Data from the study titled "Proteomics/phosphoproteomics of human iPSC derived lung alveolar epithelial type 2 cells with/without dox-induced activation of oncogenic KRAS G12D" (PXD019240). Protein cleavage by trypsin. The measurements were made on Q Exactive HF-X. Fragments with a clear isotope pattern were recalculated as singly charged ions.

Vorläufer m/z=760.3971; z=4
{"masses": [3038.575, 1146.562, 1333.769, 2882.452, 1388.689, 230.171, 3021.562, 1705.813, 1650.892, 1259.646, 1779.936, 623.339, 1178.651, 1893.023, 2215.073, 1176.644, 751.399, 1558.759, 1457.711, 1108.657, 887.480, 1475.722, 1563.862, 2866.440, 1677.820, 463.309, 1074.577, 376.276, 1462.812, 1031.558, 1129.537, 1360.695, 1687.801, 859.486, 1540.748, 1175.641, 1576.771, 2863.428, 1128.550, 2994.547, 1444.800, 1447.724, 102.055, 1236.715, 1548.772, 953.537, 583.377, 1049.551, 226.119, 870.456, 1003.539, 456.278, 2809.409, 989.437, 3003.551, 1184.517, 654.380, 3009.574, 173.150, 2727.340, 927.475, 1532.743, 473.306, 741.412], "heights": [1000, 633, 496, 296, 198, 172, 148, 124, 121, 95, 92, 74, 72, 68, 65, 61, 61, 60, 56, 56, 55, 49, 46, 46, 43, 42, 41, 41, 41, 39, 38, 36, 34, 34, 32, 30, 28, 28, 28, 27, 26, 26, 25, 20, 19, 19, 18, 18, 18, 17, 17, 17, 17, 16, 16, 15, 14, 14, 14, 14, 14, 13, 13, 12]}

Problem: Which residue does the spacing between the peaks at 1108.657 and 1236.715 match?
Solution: The residue mass of glutamine (Q) is 128.059, which matches the gap of 128.058.

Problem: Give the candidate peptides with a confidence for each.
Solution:
  [TMT6plex]-SRPTSEGSDIESTEPQK[TMT6plex]QC[Carbamidomethyl]SK[TMT6plex] 99%

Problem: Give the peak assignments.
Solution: E immonium (102.06), internal-PQ (226.12), whole tag (230.17), y1 (376.28), b2-NH3 (456.28), y2 (463.31), b2 (473.31), internal-PQK[TMT6plex] (583.38), y3 (623.34), b4-NH3 (654.38), b5-NH3 (741.41), y4 (751.40), a6 (859.49), b6-NH3 (870.46), b6 (887.48), b7-NH3 (927.48), y5 (1108.66), b9-H2O (1128.55), b9-NH3 (1129.54), b9 (1146.56), y6 (1236.72), b10 (1259.65), y7 (1333.77), a11 (1360.70), b11 (1388.69), y8-H2O (1444.80), a12 (1447.72), b12-H2O (1457.71), y8 (1462.81), b12 (1475.72), a13 (1548.77), b13-H2O (1558.76), y9 (1563.86), b13 (1576.77), y10 (1650.89), a14 (1677.82), b14-H2O (1687.80), b14 (1705.81), y11 (1779.94), y12 (1893.02), parent (3038.58)

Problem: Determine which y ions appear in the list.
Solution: y1, y2, y3, y4, y5, y6, y7, y8, y9, y10, y11 and y12.

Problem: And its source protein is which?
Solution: La-related protein 7 (LARP7, Q4G0J3), residues 254 to 274.

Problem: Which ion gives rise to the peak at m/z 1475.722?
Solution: m/z 1475.722 is assigned as b12, that is, the first 12 residues (SRPTSEGSDIES), charge 1+.